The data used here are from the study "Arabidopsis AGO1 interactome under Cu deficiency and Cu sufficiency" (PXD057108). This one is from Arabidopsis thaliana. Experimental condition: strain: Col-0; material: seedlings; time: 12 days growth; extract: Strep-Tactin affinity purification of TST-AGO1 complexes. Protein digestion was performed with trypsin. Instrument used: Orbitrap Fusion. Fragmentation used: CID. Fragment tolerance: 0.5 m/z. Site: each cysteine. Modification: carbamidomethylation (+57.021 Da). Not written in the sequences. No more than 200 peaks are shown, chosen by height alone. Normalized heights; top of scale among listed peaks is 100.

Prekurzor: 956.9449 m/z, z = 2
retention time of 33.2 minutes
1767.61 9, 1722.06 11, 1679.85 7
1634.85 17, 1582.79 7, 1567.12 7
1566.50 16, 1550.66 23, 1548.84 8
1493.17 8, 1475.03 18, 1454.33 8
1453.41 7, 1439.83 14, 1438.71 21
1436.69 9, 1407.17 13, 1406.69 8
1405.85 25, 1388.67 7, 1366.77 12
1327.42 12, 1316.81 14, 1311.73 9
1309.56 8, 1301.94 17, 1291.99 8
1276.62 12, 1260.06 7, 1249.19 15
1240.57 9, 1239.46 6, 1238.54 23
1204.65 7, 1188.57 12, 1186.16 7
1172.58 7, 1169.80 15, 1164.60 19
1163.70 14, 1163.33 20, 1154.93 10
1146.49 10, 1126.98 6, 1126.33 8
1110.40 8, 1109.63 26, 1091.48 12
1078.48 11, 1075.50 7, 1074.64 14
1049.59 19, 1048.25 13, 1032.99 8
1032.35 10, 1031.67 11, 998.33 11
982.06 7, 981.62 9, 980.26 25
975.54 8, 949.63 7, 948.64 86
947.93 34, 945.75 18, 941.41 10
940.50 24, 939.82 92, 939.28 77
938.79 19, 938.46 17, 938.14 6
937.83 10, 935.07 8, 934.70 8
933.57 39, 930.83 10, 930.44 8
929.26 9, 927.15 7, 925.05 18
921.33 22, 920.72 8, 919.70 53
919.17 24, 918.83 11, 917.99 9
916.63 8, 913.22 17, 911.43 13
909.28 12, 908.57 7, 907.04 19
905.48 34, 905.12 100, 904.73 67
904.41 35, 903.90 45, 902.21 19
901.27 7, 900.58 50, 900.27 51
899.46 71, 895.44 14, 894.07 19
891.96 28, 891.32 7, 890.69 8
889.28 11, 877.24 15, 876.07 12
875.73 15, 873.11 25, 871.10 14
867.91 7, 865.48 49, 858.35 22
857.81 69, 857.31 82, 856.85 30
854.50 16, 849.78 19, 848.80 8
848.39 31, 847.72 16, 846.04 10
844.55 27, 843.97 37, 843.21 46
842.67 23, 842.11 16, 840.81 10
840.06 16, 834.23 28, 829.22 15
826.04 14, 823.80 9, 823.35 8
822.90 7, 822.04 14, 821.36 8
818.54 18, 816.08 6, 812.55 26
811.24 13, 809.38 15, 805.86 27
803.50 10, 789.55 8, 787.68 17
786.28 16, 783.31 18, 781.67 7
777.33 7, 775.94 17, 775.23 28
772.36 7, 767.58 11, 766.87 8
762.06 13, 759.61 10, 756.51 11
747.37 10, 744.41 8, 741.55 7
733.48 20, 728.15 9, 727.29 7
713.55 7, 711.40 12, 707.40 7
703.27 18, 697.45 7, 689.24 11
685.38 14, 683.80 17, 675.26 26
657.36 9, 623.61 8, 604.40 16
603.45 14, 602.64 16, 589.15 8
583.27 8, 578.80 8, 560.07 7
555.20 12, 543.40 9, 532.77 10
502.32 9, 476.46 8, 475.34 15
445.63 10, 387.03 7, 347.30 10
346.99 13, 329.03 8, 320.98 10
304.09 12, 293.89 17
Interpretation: ISYGSNKDDEEAEQLSK [99%]
Formula: C79H125N21O34
Precursor error: +2.9 ppm
Matched intensity: 12%
Specificity: one end was not made by the enzyme
Peak annotations:
| m/z | ion |
|---|---|
| 347.30 | y3 |
| 475.34 | y4 |
| 604.40 | y5 |
| 675.26 | y6 |
| 733.48 | b7-NH3 |
| 857.31 | y15++ |
| 865.48 | b8 |
| 933.57 | y8 |
| 934.70 | y8 iso1 |
| 947.93 | prec-H2O++ |
| 1091.48 | b10-H2O |
| 1163.33 | y10 |
| 1238.54 | b11 |
| 1239.46 | b11 iso1 |
| 1309.56 | b12 |
| 1388.67 | y12-NH3 |
| 1438.71 | b13 |
| 1439.83 | b13 iso1 |
| 1548.84 | b14-H2O |
| 1679.85 | b15 |